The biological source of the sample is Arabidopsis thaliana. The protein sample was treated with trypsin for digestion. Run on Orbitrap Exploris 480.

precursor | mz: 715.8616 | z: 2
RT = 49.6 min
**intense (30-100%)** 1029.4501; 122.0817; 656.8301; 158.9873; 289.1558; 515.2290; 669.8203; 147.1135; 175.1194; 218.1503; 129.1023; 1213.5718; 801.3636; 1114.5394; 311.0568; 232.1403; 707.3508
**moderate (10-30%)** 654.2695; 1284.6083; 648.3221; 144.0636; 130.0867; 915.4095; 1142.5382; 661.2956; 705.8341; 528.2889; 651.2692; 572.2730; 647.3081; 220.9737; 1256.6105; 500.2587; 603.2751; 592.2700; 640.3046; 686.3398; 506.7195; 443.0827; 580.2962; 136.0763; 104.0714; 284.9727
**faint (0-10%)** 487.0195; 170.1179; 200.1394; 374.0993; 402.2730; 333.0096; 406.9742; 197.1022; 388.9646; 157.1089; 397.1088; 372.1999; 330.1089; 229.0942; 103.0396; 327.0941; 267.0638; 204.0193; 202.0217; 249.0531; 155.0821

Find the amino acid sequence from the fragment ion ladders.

Converting the precursor at m/z 715.8616 (2+) to neutral mass gives 1429.709 Da.

y series, read from the C-terminus, beginning at water plus a proton (19.018):
y1 147.1135: +128.0957 = K
y2 218.1503: +71.0368 = A
y4 402.2730: +184.1227 = a gap that could be A + L/I
Final y -> MH+: 1028.44 = a gap, left open

b ions read from the N-terminal end; the starting point is a proton (1.007):
b? 372.1999: +371.1926 = a gap, left open
b? 500.2587: +128.0588 = Q
b? 686.3398: +186.0811 = W
b? 801.3636: +115.0238 = D
b? 915.4095: +114.0459 = N
b? 1029.4501: +114.0406 = N
b? 1142.5382: +113.0881 = L/I
b? 1213.5718: +71.0336 = A
b? 1284.6083: +71.0365 = A
Beyond the last b ion, up to the whole peptide (MH+, less water): 128.10 = K

What the steps support is [371.1926 Da]QWDNNLAAK; they leave the rest open. Any L could be I.

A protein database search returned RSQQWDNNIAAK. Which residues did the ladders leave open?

Gap 371.1926 -> RSQ (371.192)
Whole peptide: calculated 1429.706 Da, measured 1429.709.

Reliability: 99%
What each peak is: 129.1023 -> y1-H2O, 130.0867 -> y1-NH3, 147.1135 -> y1, 200.1394 -> y2-H2O, 218.1503 -> y2, 372.1999 -> b3, 402.2730 -> y4, 500.2587 -> b4, 506.7195 -> b8-NH3^2, 515.2290 -> b8^2, 686.3398 -> b5, 707.3508 -> parent-NH3^2, 801.3636 -> b6, 915.4095 -> b7, 1029.4501 -> b8, 1114.5394 -> a9, 1142.5382 -> b9, 1213.5718 -> b10, 1256.6105 -> y11-H2O, 1284.6083 -> b11